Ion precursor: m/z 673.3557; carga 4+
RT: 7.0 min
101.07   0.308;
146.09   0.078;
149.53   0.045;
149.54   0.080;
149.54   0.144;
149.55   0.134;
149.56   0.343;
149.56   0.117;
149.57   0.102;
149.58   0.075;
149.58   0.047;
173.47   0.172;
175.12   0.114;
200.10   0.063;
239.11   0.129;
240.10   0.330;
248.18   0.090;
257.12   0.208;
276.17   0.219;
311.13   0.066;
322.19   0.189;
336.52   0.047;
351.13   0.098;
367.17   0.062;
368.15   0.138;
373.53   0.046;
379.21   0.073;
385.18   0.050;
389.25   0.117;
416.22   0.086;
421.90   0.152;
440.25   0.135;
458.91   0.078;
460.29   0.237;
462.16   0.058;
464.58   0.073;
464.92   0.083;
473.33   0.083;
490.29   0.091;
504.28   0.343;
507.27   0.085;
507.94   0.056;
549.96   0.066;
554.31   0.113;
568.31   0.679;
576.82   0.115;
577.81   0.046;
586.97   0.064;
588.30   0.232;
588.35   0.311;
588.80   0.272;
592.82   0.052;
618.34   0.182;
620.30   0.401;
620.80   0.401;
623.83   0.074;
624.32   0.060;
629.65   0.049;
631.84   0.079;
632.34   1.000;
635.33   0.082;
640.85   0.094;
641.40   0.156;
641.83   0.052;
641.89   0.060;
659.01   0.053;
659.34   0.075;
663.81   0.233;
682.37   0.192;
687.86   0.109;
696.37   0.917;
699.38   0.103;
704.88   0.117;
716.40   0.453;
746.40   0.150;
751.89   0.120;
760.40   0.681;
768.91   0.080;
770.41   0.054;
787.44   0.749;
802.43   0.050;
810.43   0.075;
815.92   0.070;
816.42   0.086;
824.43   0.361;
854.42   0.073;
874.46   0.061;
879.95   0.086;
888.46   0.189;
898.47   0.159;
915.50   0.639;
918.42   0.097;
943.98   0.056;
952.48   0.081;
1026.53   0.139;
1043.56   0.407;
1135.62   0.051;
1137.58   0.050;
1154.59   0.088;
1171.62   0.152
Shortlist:
1. [TMT6plex]-RVHEQQQQQQQQQAQQAITR [0.99]
Modified residues: a TMT 6/10/11-plex tag on the N-terminus
Molecular formula: C107[13C]4H185N40[15N]O37
Error: -0.8 ppm
Intensity explained: 62%
Protein: Glycosyltransferase family 28 N-terminal domain-containing protein (CTHT_0053400, G0SDY0)
Location: 1046-1065
Observed mass: 2689.394 Da
Peak labels: imm. Q 101.07 | y(1) 175.12 | QA internal 200.10 | QQ internal 257.12 | y(2) 276.17 | b(6)^3 336.52 | b(7)^3 379.21 | QQQ internal 385.18 | y(3) 389.25 | b(8)^3 421.90 | b(5)^2 440.25 | y(4) 460.29 | b(9)^3 464.58 | b(9)^3+i 464.92 | b(6)^2 504.28 | b(10)^3 507.27 | b(11)^3 549.96 | b(7)^2 568.31 | y(5) 588.35 | b(8)-NH3^2 623.83 | b(8)^2 632.34 | b(13)^3 635.33 | y(11)-NH3^2 641.83 | b(14)^3 659.01 | b(14)^3+i 659.34 | b(9)-NH3^2 687.86 | b(9)^2 696.37 | y(6)-NH3 699.38 | y(6) 716.40 | b(10)-NH3^2 751.89 | b(10)^2 760.40 | y(7)-NH3 770.41 | y(7) 787.44 | b(11)-NH3^2 815.92 | b(11)-NH3^2+i 816.42 | b(11)^2 824.43 | b(12)-NH3^2 879.95 | b(12)^2 888.46 | y(8)-NH3 898.47 | y(8) 915.50 | b(13)-NH3^2 943.98 | b(13)^2 952.48 | y(9)-NH3 1026.53 | y(9) 1043.56 | b(7) 1135.62 | y(10)-NH3 1154.59 | y(10) 1171.62

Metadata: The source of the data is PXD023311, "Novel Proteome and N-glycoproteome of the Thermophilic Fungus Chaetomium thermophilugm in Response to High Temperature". Taxon: Thermochaetoides thermophila. Digestion of the proteins employed trypsin. Fragmentation: HCD; instrument: Q Exactive Plus.